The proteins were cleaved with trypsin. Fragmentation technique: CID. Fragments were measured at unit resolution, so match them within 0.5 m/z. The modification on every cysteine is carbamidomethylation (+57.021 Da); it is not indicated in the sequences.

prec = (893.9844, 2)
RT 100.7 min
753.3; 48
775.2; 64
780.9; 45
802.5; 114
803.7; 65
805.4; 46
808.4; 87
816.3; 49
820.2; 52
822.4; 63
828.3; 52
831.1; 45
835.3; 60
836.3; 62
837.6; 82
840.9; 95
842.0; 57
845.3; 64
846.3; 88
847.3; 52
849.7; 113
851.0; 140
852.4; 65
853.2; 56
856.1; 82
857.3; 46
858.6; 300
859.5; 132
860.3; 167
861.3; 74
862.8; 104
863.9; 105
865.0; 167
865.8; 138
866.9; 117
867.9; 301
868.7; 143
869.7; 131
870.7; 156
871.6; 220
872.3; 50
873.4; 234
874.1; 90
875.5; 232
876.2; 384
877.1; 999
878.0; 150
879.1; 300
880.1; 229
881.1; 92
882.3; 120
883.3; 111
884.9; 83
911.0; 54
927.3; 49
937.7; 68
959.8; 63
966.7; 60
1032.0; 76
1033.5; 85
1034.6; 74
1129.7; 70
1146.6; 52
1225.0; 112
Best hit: NGESGPVLLDVLEGFLK
How sure: 0.90
Alternative assignments: n/a
Modifications: none
Theoretical neutral mass: 1785.9513 Da
Precursor mass error: +1.7 ppm
Explained intensity: 5%
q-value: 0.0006
Neutral mass: 1785.954 Da
Assignments:
- 805.4: y(7)
- 808.4: y(15) 2+
- 884.9: precursor-H2O 2+
- 1033.5: y(9)
- 1129.7: y(10)-NH3
- 1146.6: y(10)